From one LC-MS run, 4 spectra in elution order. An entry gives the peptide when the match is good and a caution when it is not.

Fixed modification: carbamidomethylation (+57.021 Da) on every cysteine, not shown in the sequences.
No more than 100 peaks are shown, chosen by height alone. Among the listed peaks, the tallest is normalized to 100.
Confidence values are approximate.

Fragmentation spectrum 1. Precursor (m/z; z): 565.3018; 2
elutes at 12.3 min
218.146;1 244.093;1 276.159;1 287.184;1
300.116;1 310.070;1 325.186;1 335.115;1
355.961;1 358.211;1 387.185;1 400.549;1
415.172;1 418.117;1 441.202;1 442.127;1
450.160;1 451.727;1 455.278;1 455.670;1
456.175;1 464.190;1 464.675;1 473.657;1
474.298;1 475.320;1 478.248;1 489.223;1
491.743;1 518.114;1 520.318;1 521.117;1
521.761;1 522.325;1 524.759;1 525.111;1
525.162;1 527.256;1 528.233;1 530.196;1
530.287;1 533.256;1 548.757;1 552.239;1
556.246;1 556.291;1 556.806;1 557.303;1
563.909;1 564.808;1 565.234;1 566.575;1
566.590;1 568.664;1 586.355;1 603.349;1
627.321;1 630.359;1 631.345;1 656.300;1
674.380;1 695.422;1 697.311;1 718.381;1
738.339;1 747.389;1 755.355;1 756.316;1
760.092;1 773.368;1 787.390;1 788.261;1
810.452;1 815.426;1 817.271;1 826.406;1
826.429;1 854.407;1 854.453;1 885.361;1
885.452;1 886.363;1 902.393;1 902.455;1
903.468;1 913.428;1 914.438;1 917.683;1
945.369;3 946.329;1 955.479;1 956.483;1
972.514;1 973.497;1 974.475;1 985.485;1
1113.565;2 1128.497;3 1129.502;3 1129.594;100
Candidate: ARSPDEVVTR, probability 0.90
Monoisotopic mass: 1128.5887 Da
Protein match: Ferrous iron transport protein B (CCNA_00749, A0A0H3C5G5)
Residues: 78-87
Species: Caulobacter vibrioides
Assignments:
287.184	a(3)
358.211	y(3)-NH3
451.727	y(8) 2+
474.298	y(4)
478.248	b(9) 2+
527.256	b(5)
556.291	precursor-H2O 2+
603.349	y(5)
656.300	b(6)
718.381	y(6)
738.339	b(7)-NH3
755.355	b(7)
815.426	y(7)
854.453	b(8)
902.455	y(8)
955.479	b(9)
956.483	b(9) M+1
1129.594	precursor

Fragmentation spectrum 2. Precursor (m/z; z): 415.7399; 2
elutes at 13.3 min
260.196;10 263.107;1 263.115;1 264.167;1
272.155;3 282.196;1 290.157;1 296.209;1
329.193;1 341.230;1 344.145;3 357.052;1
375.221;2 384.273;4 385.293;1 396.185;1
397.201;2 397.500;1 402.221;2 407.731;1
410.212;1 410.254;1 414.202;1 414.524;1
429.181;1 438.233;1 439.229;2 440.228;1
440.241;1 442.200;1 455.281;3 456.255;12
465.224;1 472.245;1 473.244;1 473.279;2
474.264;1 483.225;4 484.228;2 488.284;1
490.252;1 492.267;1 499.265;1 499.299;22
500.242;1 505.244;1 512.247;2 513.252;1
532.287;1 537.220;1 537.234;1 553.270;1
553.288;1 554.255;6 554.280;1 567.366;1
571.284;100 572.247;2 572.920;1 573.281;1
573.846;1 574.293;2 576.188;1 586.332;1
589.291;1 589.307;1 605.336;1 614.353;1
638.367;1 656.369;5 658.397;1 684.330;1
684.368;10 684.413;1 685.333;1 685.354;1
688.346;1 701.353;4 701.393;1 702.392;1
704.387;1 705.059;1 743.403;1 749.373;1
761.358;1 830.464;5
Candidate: ARIDDLK, probability 0.55; else ARLDDLK, probability 0.25
The I/L forms fit the peaks equally well.
Assignments (first sequence):
260.196	y(2)
341.230	b(3)
344.145	int(IDD)
375.221	y(3)
439.229	b(4)-NH3
440.228	b(4)-NH3 M+1
456.255	b(4)
472.245	y(4)-H2O
490.252	y(4)
500.242	int(RIDD)
553.270	b(5)-H2O
554.255	b(5)-NH3
571.284	b(5)
656.369	a(6)
684.368	b(6)

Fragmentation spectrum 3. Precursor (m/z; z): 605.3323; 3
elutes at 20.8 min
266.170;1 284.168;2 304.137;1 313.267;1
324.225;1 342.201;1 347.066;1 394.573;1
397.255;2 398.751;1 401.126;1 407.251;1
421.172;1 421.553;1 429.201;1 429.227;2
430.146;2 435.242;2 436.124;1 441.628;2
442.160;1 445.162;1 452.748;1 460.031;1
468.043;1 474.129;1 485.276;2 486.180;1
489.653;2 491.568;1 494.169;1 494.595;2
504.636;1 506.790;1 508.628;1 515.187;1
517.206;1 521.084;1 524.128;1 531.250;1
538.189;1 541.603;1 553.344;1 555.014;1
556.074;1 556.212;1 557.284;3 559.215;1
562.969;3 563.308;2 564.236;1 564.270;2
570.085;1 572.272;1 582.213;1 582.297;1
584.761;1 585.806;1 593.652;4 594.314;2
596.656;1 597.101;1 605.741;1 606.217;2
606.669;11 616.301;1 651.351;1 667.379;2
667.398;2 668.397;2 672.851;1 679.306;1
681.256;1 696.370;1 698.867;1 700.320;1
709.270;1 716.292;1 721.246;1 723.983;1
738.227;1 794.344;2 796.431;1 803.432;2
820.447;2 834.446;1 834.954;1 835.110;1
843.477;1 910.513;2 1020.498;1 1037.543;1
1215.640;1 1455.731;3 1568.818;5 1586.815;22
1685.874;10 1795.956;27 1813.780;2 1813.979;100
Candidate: KVIEEGFTDKNGVLHK, probability 0.99
Monoisotopic mass: 1812.9734 Da
Protein match: K(+)-insensitive pyrophosphate-energized proton pump (hppA, Q9A8J0)
Residues: 648-663
Species: Caulobacter vibrioides
Assignments:
284.168	y(2)
324.225	b(3)-NH3
342.201	int(VIE)
397.255	y(3)
421.172	int(GFTD)
429.201	int(IEEG)
452.748	b(8) 2+
553.344	y(5)
667.398	y(6)
672.851	y(12) 2+
803.432	b(7)
834.446	b(15) 2+
834.954	b(15) 2+ M+1
910.513	y(8)
1215.640	y(11)
1455.731	y(13)-H2O
1568.818	y(14)-H2O
1586.815	y(14)
1685.874	y(15)
1813.979	precursor

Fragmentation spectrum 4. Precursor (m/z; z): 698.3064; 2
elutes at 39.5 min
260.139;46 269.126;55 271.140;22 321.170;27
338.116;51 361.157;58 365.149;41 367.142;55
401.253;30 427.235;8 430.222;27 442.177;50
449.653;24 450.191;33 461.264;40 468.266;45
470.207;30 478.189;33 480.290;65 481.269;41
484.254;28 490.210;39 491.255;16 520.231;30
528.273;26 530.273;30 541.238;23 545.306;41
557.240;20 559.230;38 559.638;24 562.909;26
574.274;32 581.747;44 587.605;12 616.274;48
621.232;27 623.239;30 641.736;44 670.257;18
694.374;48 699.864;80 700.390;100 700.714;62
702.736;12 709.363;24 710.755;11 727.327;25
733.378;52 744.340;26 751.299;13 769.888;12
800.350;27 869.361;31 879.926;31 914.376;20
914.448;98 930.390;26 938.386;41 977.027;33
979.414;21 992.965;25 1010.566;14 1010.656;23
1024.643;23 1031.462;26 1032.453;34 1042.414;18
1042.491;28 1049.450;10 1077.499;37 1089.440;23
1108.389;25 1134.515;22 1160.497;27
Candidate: QAAMGVEGWTM(+15.99)QA, probability 0.90
Monoisotopic mass: 1394.5959 Da
Protein match: Dihydrolipoyl dehydrogenase (CCNA_00346, A0A0H3C3C8)
Residues: 454-466
Species: Caulobacter vibrioides
Assignments:
271.140	b(3)
365.149	y(3)
442.177	b(5)-NH3
541.238	b(6)-NH3
744.340	b(8)
1031.462	b(10)
1160.497	b(11)-H2O

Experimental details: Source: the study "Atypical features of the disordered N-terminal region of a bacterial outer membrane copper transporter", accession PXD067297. The sample was taken from Caulobacter vibrioides NA1000. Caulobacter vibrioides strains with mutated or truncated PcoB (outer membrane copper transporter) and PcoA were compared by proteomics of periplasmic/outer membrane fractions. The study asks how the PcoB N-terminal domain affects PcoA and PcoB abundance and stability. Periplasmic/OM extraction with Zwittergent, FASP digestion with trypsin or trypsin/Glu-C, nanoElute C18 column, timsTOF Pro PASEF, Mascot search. Conditions of this sample: strain: NA1000; medium: PYE. Proteins were digested with trypsin. Acquired on timsTOF Pro.